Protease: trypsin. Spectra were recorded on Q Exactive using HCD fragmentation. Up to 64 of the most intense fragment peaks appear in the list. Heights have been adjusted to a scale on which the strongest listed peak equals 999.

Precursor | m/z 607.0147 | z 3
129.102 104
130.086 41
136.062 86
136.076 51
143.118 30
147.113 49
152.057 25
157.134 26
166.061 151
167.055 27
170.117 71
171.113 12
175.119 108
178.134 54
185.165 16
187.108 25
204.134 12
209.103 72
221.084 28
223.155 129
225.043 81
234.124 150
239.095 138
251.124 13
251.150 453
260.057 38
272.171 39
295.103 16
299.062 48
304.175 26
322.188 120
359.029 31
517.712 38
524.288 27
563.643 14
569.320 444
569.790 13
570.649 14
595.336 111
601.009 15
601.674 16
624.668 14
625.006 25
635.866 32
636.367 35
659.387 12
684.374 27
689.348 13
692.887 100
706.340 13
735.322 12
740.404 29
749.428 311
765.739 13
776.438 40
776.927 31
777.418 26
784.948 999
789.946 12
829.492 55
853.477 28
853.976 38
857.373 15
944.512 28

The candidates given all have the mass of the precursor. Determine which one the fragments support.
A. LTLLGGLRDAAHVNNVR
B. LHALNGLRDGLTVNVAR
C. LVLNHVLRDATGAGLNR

Answer: B
Matched b and y ion counts: 3 for A, 12 for B and 2 for C.

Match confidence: 99%
What each peak is: 784.948 [y15++] | 251.150 [b2] | 569.320 [y16+++] | 749.428 [y14++] | 223.155 [a2] | 322.188 [b3] | 175.119 [y1] | 692.887 [y13++] | 209.103 [internal-HA] | 829.492 [y8] | 776.438 [y15-NH3++] | 853.976 [y16++ isotope] | 636.367 [y12++ isotope] | 635.866 [y12++] | 143.118 [internal-GL-CO] | 853.477 [y16++] | 944.512 [y9] | 684.374 [y13-NH3++] | 524.288 [b10++] | 304.175 [b3-H2O] | 601.009 [parent-H2O+++] | 171.113 [internal-GL] | 659.387 [y6]